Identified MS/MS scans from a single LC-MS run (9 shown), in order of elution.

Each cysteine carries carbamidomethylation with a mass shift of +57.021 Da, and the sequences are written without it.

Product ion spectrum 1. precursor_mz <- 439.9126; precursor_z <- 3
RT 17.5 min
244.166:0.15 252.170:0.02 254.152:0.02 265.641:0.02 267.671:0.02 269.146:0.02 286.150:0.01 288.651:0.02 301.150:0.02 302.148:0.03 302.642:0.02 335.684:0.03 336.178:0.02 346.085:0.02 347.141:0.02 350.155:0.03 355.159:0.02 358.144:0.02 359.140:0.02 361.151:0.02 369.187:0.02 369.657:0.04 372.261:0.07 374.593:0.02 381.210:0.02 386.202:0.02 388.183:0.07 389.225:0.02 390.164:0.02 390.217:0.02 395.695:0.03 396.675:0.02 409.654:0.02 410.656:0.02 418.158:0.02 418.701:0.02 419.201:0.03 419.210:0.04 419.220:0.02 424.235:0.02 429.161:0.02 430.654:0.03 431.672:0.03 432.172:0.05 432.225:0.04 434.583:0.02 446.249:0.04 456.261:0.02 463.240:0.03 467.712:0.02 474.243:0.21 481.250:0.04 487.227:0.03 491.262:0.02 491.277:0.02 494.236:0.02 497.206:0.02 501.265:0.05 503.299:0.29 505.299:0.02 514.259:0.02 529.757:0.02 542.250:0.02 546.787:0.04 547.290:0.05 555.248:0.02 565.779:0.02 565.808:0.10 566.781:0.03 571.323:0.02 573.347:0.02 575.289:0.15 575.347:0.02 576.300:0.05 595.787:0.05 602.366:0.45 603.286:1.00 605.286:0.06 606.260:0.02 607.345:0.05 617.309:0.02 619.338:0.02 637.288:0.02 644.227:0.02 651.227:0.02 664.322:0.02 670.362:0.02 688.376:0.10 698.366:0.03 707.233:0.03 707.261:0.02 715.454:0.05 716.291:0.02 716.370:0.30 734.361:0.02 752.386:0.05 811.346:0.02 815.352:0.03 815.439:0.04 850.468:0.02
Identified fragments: 603.286: b5 | 602.366: y5 | 716.370: b6 | 503.299: y4 | 474.243: b4 | 244.166: y2 | 575.289: a5 | 688.376: a6 | 372.261: y3 | 715.454: y6 | 446.249: a4 | 815.439: b7 | 302.148: b5++ | 698.366: b6-H2O | 390.164: int(PYE) | 456.261: int(VMKP)
Assignment: GRPYEIVMKPK (prob. 0.90)
Residues the ladder does not order: G1-Y4, P10-K11

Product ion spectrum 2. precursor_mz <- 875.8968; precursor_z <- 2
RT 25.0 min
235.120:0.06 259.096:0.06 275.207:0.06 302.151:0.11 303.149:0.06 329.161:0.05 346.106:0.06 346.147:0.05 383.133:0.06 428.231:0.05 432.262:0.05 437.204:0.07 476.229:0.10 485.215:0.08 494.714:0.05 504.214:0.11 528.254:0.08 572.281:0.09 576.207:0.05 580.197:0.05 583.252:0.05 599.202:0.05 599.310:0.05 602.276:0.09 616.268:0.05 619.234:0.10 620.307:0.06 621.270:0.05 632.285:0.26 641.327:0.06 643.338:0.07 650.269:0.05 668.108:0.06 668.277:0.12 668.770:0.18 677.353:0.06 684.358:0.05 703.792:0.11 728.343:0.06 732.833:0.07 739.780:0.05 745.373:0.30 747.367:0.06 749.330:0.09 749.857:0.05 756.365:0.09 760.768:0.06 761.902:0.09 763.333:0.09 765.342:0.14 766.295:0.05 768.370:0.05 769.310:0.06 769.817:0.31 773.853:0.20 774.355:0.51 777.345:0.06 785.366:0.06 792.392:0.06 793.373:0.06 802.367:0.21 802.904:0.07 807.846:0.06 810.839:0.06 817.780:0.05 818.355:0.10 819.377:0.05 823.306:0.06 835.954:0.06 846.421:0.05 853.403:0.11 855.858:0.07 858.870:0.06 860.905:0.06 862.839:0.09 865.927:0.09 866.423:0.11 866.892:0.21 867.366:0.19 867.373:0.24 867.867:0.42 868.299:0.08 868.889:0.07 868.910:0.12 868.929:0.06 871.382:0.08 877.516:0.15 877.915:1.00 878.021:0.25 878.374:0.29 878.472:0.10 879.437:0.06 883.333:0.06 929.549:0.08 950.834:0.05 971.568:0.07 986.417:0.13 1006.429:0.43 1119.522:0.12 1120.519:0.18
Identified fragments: 1006.429: y9 | 745.373: b7 | 632.285: b6 | 866.892: p-H2O++ | 802.367: y15++ | 773.853: y14++ | 765.342: y14-NH3++ | 1119.522: y10 | 302.151: b3 | 749.330: y6 | 728.343: b7-NH3 | 275.207: y2 | 785.366: b8-NH3 | 494.714: y9-H2O++
Assignment: FGPMAQIGEADDEDKK (prob. 0.90)
Source protein: DNA topoisomerase 1 (topA, A0A444W1P6); Residues the ladder does not order: M4-Q6, G8-A10, D11-D14
Probable second peptide in the scan: VDMASDFDDDTDIHR/2 at m/z 876.36, with 504.214: b5 | 619.234: b6 | 756.365: y6 | 986.417: y8

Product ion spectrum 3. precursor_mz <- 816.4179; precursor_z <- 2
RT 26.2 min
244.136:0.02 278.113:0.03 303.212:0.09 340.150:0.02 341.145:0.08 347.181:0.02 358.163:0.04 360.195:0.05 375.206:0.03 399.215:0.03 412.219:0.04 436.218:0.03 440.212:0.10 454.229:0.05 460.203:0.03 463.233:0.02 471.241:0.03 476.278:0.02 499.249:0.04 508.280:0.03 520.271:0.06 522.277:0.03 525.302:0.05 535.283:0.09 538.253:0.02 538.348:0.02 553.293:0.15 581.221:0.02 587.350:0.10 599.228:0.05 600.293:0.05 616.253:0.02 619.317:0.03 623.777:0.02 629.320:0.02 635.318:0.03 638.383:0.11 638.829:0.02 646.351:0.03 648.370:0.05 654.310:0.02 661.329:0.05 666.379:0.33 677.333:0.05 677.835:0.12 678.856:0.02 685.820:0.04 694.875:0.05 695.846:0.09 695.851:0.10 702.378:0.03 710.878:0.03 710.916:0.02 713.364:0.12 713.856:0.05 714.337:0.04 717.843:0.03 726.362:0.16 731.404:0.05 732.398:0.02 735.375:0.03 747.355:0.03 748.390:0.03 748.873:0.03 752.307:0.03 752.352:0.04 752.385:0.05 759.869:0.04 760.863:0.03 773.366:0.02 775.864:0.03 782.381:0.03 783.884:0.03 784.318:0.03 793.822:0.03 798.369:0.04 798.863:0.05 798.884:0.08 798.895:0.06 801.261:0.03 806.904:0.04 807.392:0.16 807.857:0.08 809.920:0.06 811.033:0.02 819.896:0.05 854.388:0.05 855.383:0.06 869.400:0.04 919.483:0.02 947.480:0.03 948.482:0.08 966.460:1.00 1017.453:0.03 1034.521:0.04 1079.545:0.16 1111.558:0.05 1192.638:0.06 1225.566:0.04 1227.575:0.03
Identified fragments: 966.460: y9 | 666.379: b7 | 1079.545: y10 | 553.293: b6 | 638.383: a7 | 440.212: b5 | 535.283: b6-H2O | 303.212: y2 | 341.145: b4 | 1192.638: y11 | 525.302: a6 | 648.370: b7-H2O | 869.400: y8 | 412.219: a5 | 646.351: y12++ | 782.381: y7 | 619.317: y6 | 710.878: y13++
Assignment: GPGEVLLPSYGSGDKR (prob. 0.99)
Residues the ladder does not order: G1-G3, G11-D14, K15-R16
Probable second peptide in the scan: YLKDYDTTNLDIR/2 at m/z 815.41, with 520.271: b4 | 731.404: y6 | 798.369: b6 | 947.480: y8 | 1225.566: y10

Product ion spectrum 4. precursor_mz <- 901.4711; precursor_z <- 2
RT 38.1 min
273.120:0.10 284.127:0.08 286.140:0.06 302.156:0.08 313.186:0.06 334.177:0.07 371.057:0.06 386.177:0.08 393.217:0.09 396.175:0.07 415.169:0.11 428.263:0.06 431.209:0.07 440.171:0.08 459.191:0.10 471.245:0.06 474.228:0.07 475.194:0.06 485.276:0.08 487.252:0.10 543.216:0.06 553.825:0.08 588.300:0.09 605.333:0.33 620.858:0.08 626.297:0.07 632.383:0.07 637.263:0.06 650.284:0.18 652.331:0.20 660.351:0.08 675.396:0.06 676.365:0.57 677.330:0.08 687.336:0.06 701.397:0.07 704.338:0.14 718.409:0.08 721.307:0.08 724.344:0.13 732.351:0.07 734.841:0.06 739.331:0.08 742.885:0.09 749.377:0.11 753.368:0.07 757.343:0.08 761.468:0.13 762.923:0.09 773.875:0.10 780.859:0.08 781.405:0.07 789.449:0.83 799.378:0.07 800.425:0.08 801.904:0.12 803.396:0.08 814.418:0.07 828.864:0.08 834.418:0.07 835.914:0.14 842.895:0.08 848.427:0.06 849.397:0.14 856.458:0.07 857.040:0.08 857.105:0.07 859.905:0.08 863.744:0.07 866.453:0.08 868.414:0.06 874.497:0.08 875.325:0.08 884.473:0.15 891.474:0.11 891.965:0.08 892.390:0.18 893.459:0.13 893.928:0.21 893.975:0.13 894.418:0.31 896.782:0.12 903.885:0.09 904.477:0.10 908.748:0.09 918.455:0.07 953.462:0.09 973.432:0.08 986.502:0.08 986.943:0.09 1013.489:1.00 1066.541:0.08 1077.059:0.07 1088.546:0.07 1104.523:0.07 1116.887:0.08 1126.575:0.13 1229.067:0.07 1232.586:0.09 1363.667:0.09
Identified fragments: 1013.489: y8 | 789.449: b7 | 676.365: b6 | 605.333: b5 | 652.331: y5 | 1126.575: y9 | 801.904: y13++ | 487.252: y4-H2O | 588.300: b5-NH3 | 739.331: int(PTYFET) | 485.276: b9-H2O++ | 474.228: b4-H2O
Assignment: AKYELALPTYFETQK (prob. 0.90)
Residues the ladder does not order: A1-K2, Y3-L5, P8-Y10, F11-K15

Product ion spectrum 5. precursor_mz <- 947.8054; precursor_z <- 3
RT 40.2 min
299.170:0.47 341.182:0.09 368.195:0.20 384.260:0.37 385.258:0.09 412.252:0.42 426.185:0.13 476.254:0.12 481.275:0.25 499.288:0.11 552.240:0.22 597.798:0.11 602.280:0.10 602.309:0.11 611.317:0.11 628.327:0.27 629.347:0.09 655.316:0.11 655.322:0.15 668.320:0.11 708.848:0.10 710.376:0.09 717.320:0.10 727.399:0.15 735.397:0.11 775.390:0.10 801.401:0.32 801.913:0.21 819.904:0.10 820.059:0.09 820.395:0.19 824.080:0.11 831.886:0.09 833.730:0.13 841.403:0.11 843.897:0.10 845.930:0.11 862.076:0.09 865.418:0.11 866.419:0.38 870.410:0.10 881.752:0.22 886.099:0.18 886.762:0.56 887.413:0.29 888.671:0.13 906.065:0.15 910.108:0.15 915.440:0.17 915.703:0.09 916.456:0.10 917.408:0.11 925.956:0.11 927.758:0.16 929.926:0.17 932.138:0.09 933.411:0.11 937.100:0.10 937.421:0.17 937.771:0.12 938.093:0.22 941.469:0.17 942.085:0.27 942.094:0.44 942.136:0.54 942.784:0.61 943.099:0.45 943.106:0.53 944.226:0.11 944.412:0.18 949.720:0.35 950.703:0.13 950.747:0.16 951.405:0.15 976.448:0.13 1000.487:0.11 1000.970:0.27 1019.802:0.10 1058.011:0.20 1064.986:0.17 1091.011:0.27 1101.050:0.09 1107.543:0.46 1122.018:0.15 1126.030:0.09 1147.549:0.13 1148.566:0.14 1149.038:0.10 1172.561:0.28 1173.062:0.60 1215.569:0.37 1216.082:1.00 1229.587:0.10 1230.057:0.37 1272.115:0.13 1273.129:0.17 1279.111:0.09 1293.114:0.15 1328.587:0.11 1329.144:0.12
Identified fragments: 942.136: p-NH3+++ | 299.170: b3 | 1107.543: y19++ | 412.252: b4 | 1215.569: y21++ | 384.260: a4 | 628.327: b6 | 481.275: b5-H2O | 1058.011: y18++ | 727.399: b7 | 910.108: y24+++ | 1272.115: y22++ | 1329.144: y23++ | 1000.487: y17++ | 597.798: y10++ | 655.316: y11++ | 499.288: b5 | 819.904: y14++ | 710.376: b7-NH3
Assignment: IANLSEVDYVVTEVDPSDEKLQSYK (prob. 0.90)
Residues the ladder does not order: Y9-V11, T12-V14, P16-K25

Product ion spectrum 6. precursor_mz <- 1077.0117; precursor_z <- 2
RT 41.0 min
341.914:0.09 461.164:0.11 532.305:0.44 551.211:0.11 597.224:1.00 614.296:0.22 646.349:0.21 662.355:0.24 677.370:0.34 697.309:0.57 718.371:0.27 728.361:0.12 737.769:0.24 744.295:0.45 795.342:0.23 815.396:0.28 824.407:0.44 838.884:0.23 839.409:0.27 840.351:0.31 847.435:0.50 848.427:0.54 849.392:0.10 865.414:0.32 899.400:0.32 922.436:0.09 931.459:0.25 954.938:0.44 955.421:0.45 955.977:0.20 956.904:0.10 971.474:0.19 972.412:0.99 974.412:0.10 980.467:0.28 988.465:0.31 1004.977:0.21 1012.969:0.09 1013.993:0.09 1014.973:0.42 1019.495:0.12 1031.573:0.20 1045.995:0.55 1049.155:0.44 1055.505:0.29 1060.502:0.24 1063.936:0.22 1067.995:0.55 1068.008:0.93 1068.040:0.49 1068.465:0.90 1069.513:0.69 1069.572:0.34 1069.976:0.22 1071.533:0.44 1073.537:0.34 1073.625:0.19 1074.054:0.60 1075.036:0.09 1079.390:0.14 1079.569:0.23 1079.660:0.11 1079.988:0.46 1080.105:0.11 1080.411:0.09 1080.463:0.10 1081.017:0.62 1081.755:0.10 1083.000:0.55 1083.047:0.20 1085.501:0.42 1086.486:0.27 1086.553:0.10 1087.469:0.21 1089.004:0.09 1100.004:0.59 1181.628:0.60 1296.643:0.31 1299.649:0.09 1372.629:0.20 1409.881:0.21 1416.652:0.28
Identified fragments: 597.224: b5 | 972.412: b8 | 1068.008: p-H2O++ | 1068.465: b9-NH3 | 1181.628: y10 | 847.435: y14++ | 744.295: b6 | 532.305: y5 | 824.407: y7 | 1085.501: b9 | 840.351: b7-NH3 | 1296.643: y11 | 971.474: y8 | 1019.495: y17++
Assignment: DENTHFLDLPFYETGQVK (prob. 0.99)
Residues the ladder does not order: E2-T4, Y12-E13, T14-K18

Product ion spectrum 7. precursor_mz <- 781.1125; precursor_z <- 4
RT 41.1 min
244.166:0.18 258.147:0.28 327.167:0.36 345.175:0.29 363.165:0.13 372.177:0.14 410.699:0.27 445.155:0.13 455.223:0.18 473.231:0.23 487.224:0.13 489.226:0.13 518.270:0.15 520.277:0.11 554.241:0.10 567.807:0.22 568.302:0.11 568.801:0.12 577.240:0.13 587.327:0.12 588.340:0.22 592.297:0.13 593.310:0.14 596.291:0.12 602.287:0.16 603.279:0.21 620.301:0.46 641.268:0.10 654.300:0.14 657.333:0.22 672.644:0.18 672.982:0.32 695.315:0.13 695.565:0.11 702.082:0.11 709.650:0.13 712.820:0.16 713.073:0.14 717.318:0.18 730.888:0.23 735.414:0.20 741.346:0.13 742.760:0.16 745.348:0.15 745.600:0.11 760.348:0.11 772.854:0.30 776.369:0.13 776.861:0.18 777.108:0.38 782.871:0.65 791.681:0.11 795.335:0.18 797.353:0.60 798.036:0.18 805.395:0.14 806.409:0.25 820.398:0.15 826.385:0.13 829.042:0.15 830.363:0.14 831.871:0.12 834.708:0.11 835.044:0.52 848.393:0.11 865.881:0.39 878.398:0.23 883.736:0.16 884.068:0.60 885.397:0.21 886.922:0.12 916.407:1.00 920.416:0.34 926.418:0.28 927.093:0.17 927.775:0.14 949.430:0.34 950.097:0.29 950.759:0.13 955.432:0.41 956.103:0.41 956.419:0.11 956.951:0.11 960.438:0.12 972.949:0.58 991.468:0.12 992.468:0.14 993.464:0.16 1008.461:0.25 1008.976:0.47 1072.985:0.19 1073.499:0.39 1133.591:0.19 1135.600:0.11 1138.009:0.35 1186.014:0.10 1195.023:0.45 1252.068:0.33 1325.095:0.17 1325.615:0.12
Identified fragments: 916.407: y15++ | 972.949: y16++ | 620.301: b6 | 1195.023: y20++ | 955.432: y24+++ | 865.881: y14++ | 777.108: p-NH3++++ isotope | 327.167: b4-H2O | 949.430: y7 | 672.982: y17+++ isotope | 772.854: y12++ | 345.175: b4 | 926.418: y23+++ | 258.147: b3 | 410.699: y6++ | 1008.461: y17++ | 473.231: b5 | 657.333: y5 | 603.279: b6-NH3 | 1072.985: y18++ | 244.166: y2 | 455.223: b5-H2O | 672.644: y17+++ | 776.861: p-NH3++++ | 1325.095: y22++ | 602.287: b6-H2O | 883.736: y22+++ | 820.398: y6 | 372.177: int(LEE) | 830.363: y13++ | 577.240: int(EYHF) | 695.315: y11-H2O++ | 363.165: int(SQF) | 445.155: int(DEEA) | 960.438: b9-NH3 | 596.291: y9++ | 834.708: y21+++ | 520.277: y4 | 1186.014: y20-H2O++
Assignment: SGLSQFLDEEALTADHDTLEEYHFEPK (prob. 0.99)
Residues the ladder does not order: S1-L3, D8-E9, H16-T18, L19-E20, F24-E25, P26-K27

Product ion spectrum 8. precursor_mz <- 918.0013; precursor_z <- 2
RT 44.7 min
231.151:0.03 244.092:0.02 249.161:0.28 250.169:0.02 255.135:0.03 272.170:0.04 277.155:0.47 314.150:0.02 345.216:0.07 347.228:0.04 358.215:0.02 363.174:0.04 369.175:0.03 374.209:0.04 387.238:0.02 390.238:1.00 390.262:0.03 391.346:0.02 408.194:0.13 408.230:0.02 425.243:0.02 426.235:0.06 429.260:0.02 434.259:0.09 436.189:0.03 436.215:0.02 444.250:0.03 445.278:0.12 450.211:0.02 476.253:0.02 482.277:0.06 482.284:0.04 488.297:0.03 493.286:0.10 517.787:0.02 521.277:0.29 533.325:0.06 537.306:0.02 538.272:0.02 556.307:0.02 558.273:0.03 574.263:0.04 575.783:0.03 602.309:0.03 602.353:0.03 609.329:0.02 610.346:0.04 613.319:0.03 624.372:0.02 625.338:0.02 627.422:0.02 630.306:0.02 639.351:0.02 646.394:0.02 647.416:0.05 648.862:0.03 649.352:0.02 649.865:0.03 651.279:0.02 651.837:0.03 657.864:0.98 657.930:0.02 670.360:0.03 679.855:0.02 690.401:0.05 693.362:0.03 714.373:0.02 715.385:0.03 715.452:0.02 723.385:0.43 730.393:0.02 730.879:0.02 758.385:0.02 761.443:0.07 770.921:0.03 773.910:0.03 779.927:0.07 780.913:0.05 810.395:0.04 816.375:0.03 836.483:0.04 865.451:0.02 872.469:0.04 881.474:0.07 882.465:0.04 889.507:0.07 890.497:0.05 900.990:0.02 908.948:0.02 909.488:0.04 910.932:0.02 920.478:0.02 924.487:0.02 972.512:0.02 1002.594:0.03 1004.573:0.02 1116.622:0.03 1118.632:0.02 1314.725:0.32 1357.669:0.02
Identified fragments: 390.238: b3 | 657.864: y12++ | 277.155: b2 | 723.385: y13++ | 1314.725: y12 | 521.277: b4 | 249.161: a2 | 493.286: y9-NH3++ | 434.259: y4 | 761.443: y7 | 779.927: y14++ | 889.507: y8 | 533.325: y5 | 426.235: int(PTNL) | 909.488: p-NH3++ | 347.228: y3 | 872.469: y8-NH3 | 770.921: y14-H2O++ | 1116.622: y10 | 1002.594: y9 | 648.862: y12-H2O++ | 714.373: y13-H2O++ | 358.215: int(ILM) | 244.092: int(QD) | 609.329: y11++ | 649.352: y12-NH3++
Assignment: YILMPTNLQDIVSSIK (prob. 0.99)
Residues the ladder does not order: Y1-I2, D10-I11, S14-K16

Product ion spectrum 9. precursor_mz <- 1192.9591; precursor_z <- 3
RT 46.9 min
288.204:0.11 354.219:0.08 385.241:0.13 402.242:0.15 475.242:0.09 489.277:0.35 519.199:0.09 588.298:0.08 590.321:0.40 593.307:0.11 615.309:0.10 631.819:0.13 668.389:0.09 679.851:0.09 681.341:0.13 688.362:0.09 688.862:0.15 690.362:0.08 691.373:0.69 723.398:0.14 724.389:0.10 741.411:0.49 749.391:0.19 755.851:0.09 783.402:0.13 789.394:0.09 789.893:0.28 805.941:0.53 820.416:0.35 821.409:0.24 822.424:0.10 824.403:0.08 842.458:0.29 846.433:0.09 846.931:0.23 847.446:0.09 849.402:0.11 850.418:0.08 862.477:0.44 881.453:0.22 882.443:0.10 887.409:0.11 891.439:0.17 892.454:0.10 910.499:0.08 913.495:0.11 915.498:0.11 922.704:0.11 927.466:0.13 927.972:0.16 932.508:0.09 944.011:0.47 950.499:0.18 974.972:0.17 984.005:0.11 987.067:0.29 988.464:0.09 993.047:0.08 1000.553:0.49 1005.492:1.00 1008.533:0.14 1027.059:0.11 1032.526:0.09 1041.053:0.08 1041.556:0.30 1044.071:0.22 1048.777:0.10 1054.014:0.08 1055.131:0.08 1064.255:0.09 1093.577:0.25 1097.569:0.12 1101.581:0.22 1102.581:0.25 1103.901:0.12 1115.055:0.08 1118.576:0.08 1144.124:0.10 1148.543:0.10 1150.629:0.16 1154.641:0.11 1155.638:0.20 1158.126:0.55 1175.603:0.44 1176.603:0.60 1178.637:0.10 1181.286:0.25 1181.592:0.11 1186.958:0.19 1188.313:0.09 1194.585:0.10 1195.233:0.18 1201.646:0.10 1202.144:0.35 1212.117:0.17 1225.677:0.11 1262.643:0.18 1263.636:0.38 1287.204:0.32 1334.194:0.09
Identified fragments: 1005.492: y9 | 691.373: y6 | 1176.603: y22++ | 741.411: b7 | 1175.603: y11 | 590.321: y5 | 489.277: y4 | 820.416: y7 | 1041.556: b10 | 842.458: b8 | 1102.581: y31+++ | 1186.958: p-H2O+++ | 1262.643: y12 | 891.439: y8 | 1212.117: y23++ | 927.972: y17++ isotope | 402.242: y3 | 688.862: y13++ isotope | 723.398: b7-H2O | 631.819: y12++ | 927.466: y17++ | 385.241: b4 | 1097.569: y20++ | 288.204: y2 | 1154.641: b11 | 1225.677: b12 | 913.495: b9 | 984.005: y18++ | 724.389: b7-NH3 | 688.362: y13++ | 679.851: y13-NH3++ | 789.394: y15++ | 988.464: y9-NH3 | 1118.576: y10 | 588.298: y11++
Assignment: SIAIENLTAQLAGTNIIYISDISGLNAETTSNLR (prob. 0.99)
Residues the ladder does not order: S1-A3, E5-L7, G13-T14, N15-I16, Y18-I19, S20-D21, L33-R34

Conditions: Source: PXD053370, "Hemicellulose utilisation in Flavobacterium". In terms of species, the sample is from Flavobacterium sp. F52. Sample details: strain: DSM2064 (UW101); material: whole cells; medium: minimal A medium with xyloglucan. The protease used was trypsin. Instrument | Orbitrap Fusion.